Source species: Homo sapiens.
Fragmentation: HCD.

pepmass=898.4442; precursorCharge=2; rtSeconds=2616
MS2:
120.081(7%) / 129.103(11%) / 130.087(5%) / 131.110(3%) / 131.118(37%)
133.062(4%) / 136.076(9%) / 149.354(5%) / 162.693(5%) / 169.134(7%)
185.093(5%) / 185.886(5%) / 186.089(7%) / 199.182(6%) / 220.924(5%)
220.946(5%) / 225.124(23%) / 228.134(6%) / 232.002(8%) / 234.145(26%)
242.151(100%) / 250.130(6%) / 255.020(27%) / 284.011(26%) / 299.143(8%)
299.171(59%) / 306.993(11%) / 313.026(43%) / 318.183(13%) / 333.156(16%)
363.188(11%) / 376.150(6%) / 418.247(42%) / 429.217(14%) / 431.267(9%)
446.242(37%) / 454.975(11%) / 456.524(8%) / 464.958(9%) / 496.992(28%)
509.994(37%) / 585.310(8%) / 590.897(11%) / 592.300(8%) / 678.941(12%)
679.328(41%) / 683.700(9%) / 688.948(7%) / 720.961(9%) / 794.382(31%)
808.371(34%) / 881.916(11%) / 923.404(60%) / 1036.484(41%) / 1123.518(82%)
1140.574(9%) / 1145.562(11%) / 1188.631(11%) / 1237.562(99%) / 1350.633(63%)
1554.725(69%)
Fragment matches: 234.145 y2; 363.188 y3; 592.300 y5; 679.328 y6; 808.371 y7; 923.404 y8; 1036.484 y9; 1123.518 y10; 1237.562 y11; 1350.633 y12; 1554.725 y14; 242.151 b2; 299.171 b3; 446.242 b4; 129.103 y1-18; 130.087 y1-17; 225.124 b2-17; 429.217 b4-17; 418.247 a4; 186.089 internal QG; 228.134 internal IN; 318.183 internal GFI; 333.156 internal QGF; 120.081 immonium F
Candidates, best first:
* LQGFINSLDESTQESK, probability 0.99
Modifications: none
Elemental formula: C76H122N20O30
Monoisotopic mass: 1794.8636 Da
Error: +5.7 ppm
Cleavages seen: 12 of 15
Protein match: BRO1 domain-containing protein BROX (BROX, Q5VW32)
Taxon: Homo sapiens
Order taken from the database: L1-Q2, T12-Q13, S15-K16